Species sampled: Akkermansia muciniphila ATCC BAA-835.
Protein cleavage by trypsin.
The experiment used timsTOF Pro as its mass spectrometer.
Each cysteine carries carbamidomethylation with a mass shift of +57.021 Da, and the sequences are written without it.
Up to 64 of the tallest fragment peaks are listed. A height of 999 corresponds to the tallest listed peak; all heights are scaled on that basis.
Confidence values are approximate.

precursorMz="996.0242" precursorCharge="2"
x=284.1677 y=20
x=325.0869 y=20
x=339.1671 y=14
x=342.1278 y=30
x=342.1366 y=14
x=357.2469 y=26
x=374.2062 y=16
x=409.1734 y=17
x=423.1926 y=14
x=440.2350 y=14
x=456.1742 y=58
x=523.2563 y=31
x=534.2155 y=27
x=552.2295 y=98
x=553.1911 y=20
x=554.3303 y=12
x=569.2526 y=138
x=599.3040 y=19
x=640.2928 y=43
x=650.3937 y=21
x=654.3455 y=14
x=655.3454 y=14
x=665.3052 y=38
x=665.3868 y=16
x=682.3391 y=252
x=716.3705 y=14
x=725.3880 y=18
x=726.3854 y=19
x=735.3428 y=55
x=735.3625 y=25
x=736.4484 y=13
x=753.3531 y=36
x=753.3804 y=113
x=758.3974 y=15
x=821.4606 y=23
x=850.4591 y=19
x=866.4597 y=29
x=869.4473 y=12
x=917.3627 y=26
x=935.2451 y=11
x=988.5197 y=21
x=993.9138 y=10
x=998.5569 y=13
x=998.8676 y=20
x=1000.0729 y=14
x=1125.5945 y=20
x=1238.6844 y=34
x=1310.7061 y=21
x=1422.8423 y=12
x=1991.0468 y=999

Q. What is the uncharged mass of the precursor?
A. The value is 1990.034 Da, the product of (m/z − 1.00728) and 2.

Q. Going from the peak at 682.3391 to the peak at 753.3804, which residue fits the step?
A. The spacing of 71.0413 matches alanine (A), whose residue mass is 71.0371.

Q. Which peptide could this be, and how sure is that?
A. PDENLIALEPYALLYTR (99%)

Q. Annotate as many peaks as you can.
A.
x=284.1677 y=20 ?
x=325.0869 y=20 ?
x=339.1671 y=14 ?
x=342.1278 y=30 b3
x=342.1366 y=14 ?
x=357.2469 y=26 ?
x=374.2062 y=16 ?
x=409.1734 y=17 ?
x=423.1926 y=14 ?
x=440.2350 y=14 ?
x=456.1742 y=58 b4
x=523.2563 y=31 ?
x=534.2155 y=27 ?
x=552.2295 y=98 b5-NH3
x=553.1911 y=20 ?
x=554.3303 y=12 ?
x=569.2526 y=138 b5
x=599.3040 y=19 ?
x=640.2928 y=43 ?
x=650.3937 y=21 ?
x=654.3455 y=14 a6
x=655.3454 y=14 ?
x=665.3052 y=38 b6-NH3
x=665.3868 y=16 y5
x=682.3391 y=252 b6
x=716.3705 y=14 ?
x=725.3880 y=18 ?
x=726.3854 y=19 ?
x=735.3428 y=55 ?
x=735.3625 y=25 b7-H2O
x=736.4484 y=13 y6
x=753.3531 y=36 ?
x=753.3804 y=113 b7
x=758.3974 y=15 ?
x=821.4606 y=23 ?
x=850.4591 y=19 ?
x=866.4597 y=29 b8
x=869.4473 y=12 ?
x=917.3627 y=26 ?
x=935.2451 y=11 ?
x=988.5197 y=21 ?
x=993.9138 y=10 ?
x=998.5569 y=13 ?
x=998.8676 y=20 ?
x=1000.0729 y=14 ?
x=1125.5945 y=20 y9
x=1238.6844 y=34 y10
x=1310.7061 y=21 ?
x=1422.8423 y=12 ?
x=1991.0468 y=999 precursor

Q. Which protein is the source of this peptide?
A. BFN domain-containing protein (Amuc_0767, B2UQ67), residues 2 to 18.